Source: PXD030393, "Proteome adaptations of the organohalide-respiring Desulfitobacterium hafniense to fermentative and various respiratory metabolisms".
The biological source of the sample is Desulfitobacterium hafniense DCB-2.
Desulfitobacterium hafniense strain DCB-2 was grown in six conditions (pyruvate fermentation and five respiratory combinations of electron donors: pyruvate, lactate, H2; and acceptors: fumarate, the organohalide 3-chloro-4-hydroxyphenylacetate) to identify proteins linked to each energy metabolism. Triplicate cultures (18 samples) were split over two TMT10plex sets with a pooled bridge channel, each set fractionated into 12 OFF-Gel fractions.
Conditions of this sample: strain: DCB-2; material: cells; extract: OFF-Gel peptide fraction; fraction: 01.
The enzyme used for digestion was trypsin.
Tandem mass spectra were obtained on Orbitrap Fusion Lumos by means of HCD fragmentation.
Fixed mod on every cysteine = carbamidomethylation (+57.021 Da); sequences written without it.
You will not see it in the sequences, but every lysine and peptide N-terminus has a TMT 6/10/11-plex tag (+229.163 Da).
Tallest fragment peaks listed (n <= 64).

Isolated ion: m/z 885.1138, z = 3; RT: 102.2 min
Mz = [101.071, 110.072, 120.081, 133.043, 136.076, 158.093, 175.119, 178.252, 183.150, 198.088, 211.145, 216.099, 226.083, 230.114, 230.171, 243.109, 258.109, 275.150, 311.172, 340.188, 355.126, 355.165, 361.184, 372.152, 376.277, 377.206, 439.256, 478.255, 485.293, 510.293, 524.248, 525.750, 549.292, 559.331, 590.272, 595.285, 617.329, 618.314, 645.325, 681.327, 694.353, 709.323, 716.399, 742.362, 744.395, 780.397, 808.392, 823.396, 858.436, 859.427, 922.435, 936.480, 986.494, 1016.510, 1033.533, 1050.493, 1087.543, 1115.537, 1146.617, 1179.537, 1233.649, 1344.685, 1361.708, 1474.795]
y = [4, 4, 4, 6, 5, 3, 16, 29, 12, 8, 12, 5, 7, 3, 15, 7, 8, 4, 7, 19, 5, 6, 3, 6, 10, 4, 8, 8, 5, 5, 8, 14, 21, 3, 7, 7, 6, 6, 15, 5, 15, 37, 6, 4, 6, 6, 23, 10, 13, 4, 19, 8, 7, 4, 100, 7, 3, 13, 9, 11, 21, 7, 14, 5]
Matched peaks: 101.071 (Q immonium); 133.043 (C(cam) immonium); 136.076 (Y immonium); 158.093 (y1-NH3); 175.119 (y1); 183.150 (internal LP-CO); 198.088 (internal QS-H2O); 211.145 (internal LP); 216.099 (internal QS); 230.114 (internal QE-CO); 230.171 (cleaved tag); 243.109 (internal NQ); 258.109 (internal QE); 340.188 (internal PLE); 361.184 (y3); 372.152 (internal NQE); 377.206 (b1); 439.256 (internal PLEV); 478.255 (b2); 485.293 (b3-CH4SO); 510.293 (internal PLEVA); 524.248 (y4); 549.292 (b3); 595.285 (y5); 617.329 (y11^2); 645.325 (b4-CH4SO); 681.327 (a4); 694.353 (y6); 709.323 (b4); 744.395 (b5-CH4SO); 780.397 (a5); 808.392 (b5); 823.396 (y7); 858.436 (b6-CH4SO); 922.435 (b6); 936.480 (y8); 986.494 (b7-CH4SO); 1016.510 (y9-NH3); 1033.533 (y9); 1050.493 (b7); 1115.537 (b8-CH4SO); 1146.617 (y10); 1179.537 (b8); 1233.649 (y11); 1344.685 (y12-NH3); 1361.708 (y12); 1474.795 (y13)
Putative peptide: M[+15.9949]TACVNQEIQSLPLEVAYGER
Estimated probability: 99%
Mods: oxidation on M1
Molecular formula: C110[13C]4H186N29[15N]O38S2
Calculated mass: 2652.3090 Da
Mass error: +4.0 ppm
Share of listed intensity explained: 82%
Bonds covered: 19 of 20
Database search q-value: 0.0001
Source protein: ATP-dependent 6-phosphofructokinase (pfkA, B8FYU5)
Protein positions: 287-307
Stretches of unproven order: G19-E20